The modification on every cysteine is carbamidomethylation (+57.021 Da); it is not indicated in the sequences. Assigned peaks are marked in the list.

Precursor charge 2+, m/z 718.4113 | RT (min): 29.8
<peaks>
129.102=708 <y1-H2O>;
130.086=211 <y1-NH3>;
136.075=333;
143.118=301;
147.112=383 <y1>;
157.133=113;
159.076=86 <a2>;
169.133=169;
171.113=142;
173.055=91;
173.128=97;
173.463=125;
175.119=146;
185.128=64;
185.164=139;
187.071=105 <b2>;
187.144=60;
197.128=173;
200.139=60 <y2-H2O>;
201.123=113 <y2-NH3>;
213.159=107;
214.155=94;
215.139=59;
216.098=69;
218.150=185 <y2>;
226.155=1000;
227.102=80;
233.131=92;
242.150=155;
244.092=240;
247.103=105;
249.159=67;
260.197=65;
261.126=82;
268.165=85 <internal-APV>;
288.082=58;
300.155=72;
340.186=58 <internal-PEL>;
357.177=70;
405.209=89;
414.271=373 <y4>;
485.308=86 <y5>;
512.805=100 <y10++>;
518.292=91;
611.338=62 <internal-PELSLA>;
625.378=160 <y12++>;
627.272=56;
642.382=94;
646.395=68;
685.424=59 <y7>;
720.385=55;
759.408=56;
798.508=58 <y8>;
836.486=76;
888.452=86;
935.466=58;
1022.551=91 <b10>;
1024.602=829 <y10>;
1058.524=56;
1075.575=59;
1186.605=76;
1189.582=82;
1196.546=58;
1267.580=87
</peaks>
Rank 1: GEPKPELSLAPVAK [0.99]
Backbone bonds with an ion: 8 of 13
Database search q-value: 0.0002

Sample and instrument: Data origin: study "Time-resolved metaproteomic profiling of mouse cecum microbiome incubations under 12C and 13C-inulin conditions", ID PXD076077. Mouse cecal microbial communities were incubated anaerobically in diluted medium with inulin, either unlabeled or uniformly 13C-labeled, to trace substrate assimilation into proteins by proteomic stable isotope probing. Samples were taken over a 24-hour time course (0–24 h) with biological replicates and analysed by label-free metaproteomics. Protease for the digest: trypsin. Note that the data were acquired on Orbitrap Fusion with HCD fragmentation.